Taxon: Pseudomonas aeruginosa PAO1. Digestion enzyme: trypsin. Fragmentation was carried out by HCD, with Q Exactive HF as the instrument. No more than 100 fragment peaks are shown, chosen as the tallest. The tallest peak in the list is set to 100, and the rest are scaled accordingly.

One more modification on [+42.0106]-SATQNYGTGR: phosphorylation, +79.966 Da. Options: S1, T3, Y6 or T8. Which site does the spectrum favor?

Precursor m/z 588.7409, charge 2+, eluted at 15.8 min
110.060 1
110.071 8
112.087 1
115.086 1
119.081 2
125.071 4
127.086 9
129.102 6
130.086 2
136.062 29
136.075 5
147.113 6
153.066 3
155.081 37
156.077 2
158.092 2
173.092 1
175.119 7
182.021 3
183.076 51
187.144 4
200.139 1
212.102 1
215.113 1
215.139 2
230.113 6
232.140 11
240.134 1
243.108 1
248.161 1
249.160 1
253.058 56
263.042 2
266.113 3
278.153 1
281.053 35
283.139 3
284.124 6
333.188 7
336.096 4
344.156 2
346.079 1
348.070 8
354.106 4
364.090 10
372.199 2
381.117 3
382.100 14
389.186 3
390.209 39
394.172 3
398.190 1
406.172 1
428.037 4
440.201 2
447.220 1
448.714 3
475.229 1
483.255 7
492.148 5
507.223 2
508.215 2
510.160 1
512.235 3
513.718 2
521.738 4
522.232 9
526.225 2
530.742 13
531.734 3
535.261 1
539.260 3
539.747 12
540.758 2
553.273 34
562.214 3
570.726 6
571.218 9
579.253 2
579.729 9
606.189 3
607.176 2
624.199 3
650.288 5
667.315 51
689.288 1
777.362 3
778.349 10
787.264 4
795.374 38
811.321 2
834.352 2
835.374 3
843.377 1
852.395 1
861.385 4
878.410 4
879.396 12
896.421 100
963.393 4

What is seen for b2 at 281.053, y8²⁺ at 448.714 and y8 at 896.421 fits S1 and does not fit T3. Ion evidence (y6 at 667.315, y7 at 795.374 and y8 at 896.421) fits S1, not Y6. For y4 at 390.209, y6 at 667.315 and y8 at 896.421, S1 gives a match and placement on T8 gives none. The modified residue is S1: [+42.0106]-S[+79.9663]ATQNYGTGR.

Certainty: 99%
Fragment ions: 112.09: immonium R-NH3; 136.08: immonium Y; 155.08: int AT-H2O; 158.09: y1-NH3; 173.09: int AT; 175.12: y1; 182.02: a1; 183.08: b2-H3PO4; 212.10: int TQ-H2O; 215.11: y2-NH3; 230.11: int TQ; 232.14: y2; 243.11: int QN; 253.06: a2; 263.04: b2-H2O; 281.05: b2; 284.12: b3-H3PO4; 333.19: y3; 344.16: int TQN; 354.11: a3; 364.09: b3-H2O; 372.20: y4-H2O; 382.10: b3; 389.19: y7-H2O²⁺; 390.21: y4; 398.19: y7²⁺; 406.17: int QNY; 440.20: y8-NH3²⁺; 448.71: y8²⁺; 475.23: y9-H2O²⁺; 492.15: b4-H2O; 507.22: int TQNY; 510.16: b4; 526.23: b5-H3PO4; 535.26: y5-H2O; 539.75: prec-H3PO4²⁺; 553.27: y5; 579.73: prec-H2O²⁺; 606.19: b5-H2O; 607.18: b5-NH3; 624.20: b5; 650.29: y6-NH3; 667.32: y6; 689.29: b6-H3PO4; 777.36: y7-H2O; 778.35: y7-NH3; 787.26: b6; 795.37: y7; 878.41: y8-H2O; 879.40: y8-NH3; 896.42: y8